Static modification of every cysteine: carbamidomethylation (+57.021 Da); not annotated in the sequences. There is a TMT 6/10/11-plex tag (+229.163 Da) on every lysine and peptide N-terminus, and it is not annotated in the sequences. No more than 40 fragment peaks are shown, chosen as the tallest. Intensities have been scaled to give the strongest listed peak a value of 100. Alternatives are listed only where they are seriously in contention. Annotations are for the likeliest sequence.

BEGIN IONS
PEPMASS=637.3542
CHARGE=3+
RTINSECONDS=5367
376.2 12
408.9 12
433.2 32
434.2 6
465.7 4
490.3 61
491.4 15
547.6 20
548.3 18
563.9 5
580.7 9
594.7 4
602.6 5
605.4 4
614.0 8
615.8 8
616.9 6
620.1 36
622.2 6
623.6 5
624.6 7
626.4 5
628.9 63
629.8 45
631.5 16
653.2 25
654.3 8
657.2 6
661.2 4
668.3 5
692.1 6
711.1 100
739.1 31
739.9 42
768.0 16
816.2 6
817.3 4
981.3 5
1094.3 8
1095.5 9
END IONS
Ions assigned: 376.2 (y1 +K) | 433.2 (y2 +G) | 490.3 (y3 +G) | 653.2 (y4 +Y) | 816.2 (y5 +Y) | 408.9 (y5^2) | 981.3 (b6) | 1094.3 (b7 +L) | 547.6 (b7^2) | 628.9 (b8^2 +Y) | 711.1 (b9^2 +Y) | 739.9 (b10^2 +G) | 768.0 (b11^2 +G) | 620.1 (b8-18^2) | 631.5 (parent-18^3) | 434.2 (y2 13C) | 654.3 (y4 13C) | 817.3 (y5 13C)
Best hit: FVNDYILYYGGK, 99%
Formula: C87[13C]8H138N16[15N]2O23 | Calculated mass: 1909.0391 Da | Error: +0.9 ppm | Explained intensity: 69% | Cleavages seen: 6 of 11 | Protein's organism: Mus musculus | Observed mass: 1909.041 Da | Order not fixed by the main ion series: F1-I6

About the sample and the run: The sample was sourced from Mus musculus. Digest: trypsin. Fragmentation used: CID. Fragment tolerance: 0.5 m/z.